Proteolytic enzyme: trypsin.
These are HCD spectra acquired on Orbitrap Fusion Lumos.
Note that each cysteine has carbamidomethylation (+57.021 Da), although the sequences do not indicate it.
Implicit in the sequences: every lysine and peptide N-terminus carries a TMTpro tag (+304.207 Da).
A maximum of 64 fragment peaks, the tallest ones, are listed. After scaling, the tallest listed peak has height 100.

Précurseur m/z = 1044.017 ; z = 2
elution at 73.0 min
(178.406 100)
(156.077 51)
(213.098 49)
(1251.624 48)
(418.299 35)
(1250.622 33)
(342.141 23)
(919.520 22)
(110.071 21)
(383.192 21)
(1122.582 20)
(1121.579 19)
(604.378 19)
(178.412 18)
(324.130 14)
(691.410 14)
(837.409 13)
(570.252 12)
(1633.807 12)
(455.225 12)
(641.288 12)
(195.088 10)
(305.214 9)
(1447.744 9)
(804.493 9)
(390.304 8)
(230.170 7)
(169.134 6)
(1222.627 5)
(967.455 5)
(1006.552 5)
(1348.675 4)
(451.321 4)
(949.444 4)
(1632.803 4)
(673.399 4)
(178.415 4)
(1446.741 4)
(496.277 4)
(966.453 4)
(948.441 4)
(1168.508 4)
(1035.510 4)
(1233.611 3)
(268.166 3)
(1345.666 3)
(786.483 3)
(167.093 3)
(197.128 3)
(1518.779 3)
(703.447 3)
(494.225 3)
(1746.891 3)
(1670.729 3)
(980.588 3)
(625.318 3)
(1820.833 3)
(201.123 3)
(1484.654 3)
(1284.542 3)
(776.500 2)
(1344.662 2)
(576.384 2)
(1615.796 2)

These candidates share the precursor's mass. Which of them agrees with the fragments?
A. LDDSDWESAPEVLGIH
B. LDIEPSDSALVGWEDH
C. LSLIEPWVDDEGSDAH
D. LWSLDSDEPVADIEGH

LWSLDSDEPVADIEGH, choice D. Totals of matched b and y ions: 2 for A, 2 for B, 3 for C and 19 for D.

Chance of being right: 99%
Ions assigned: 110.071 is imm H, 156.077 is y1, 169.134 is internal PV-CO, 195.088 is y2-H2O, 197.128 is internal PV, 201.123 is internal SL, 213.098 is y2, 268.166 is internal PVA, 305.214 is whole tag, 324.130 is y3-H2O, 342.141 is y3, 383.192 is internal PVAD, 390.304 is a1, 418.299 is b1, 455.225 is y4, 496.277 is internal PVADI, 570.252 is y5, 576.384 is a2, 604.378 is b2, 625.318 is internal PVADIE, 641.288 is y6, 673.399 is b3-H2O, 691.410 is b3, 776.500 is a4, 786.483 is b4-H2O, 804.493 is b4, 837.409 is y8, 919.520 is b5, 948.441 is y9-H2O, 949.444 is y9-H2O isotope, 966.453 is y9, 1006.552 is b6, 1035.510 is precursor-NH3 2+, 1121.579 is b7, 1122.582 is b7 isotope, 1168.508 is y11, 1222.627 is a8, 1250.622 is b8, 1251.624 is b8 isotope, 1446.741 is b10, 1632.803 is b12